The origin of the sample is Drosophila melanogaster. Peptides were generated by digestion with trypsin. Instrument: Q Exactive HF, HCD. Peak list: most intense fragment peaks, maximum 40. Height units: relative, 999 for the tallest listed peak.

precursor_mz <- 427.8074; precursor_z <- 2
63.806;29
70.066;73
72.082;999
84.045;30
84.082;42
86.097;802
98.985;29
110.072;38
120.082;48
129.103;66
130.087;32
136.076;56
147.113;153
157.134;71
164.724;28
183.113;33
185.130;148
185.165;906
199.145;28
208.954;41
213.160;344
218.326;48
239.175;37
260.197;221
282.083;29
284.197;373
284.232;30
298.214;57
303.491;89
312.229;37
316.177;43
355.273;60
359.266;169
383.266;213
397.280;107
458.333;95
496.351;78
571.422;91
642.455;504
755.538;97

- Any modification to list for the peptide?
  No modification to report.

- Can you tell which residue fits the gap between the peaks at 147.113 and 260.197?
  They sit 113.084 apart, and that matches leucine or isoleucine (L/I) (residue mass 113.084).

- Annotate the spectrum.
  y1 at 147.113; y2 at 260.197; y3 at 359.266; y4 at 458.333; y5 at 571.422; y6 at 642.455; y7 at 755.538; b2 at 213.160; b3 at 284.197; b4 at 397.280; b5 at 496.351; y1-H2O at 129.103; y1-NH3 at 130.087; a2 at 185.165; internal-LA-CO at 157.134; internal-LA at 185.130; internal-VV at 199.145; internal-LAL at 298.214; internal-LVV at 312.229; internal-ALVV at 383.266; imm(V) at 72.082; imm(K-NH3) at 84.082; imm(L/I) at 86.097

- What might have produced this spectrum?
  VLALVVLK
Confidence in the match: very high, 99%

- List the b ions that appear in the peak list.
  b2, b3, b4 and b5.